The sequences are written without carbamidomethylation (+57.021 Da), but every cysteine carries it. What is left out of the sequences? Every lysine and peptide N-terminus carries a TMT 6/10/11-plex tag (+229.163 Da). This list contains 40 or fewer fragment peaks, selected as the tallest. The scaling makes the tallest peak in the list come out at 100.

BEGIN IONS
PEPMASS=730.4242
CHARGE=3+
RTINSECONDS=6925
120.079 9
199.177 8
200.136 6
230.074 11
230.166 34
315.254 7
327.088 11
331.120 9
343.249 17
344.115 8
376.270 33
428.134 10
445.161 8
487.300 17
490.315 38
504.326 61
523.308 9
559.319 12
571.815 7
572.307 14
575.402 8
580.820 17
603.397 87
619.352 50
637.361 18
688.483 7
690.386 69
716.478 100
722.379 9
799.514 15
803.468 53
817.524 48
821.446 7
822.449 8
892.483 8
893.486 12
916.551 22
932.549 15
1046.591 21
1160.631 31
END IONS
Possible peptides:
  IFLLTN[Deamidated]NNLLLADQK	good
Modifications: deamidation on N6
Chemical formula: C95[13C]8H171N21[15N]2O28
Calculated monoisotopic mass: 2188.2873 Da
Precursor error: -16.7 ppm
Explained intensity: 83%
Bonds covered: 14 of 14
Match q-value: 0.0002
Protein: Unconventional myosin-Ib (Myo1b, P46735)
Neutral mass: 2188.251 Da
Order not shown by the fragments: none
Assigned peaks: 376.270 = y1, 504.326 = y2, 619.352 = y3, 690.386 = y4, 803.468 = y5, 916.551 = y6, 343.249 = b1, 490.315 = b2, 603.397 = b3, 716.478 = b4, 817.524 = b5, 932.549 = b6, 1046.591 = b7, 1160.631 = b8, 487.300 = y2-NH3, 799.514 = b5-H2O, 315.254 = a1, 575.402 = a3, 688.483 = a4, 230.074 = int. N[Deamidated]N, 331.120 = int. TN[Deamidated]N, 344.115 = int. N[Deamidated]NN, 445.161 = int. TN[Deamidated]NN, 120.079 = imm(F), 230.166 = intact tag

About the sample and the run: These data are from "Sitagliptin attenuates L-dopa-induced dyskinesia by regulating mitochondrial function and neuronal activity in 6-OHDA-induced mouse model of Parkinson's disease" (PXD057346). The sample was prepared from Mus musculus. For digestion, trypsin was used. Instrument used: Orbitrap Exploris 240. Fragmentation used: HCD.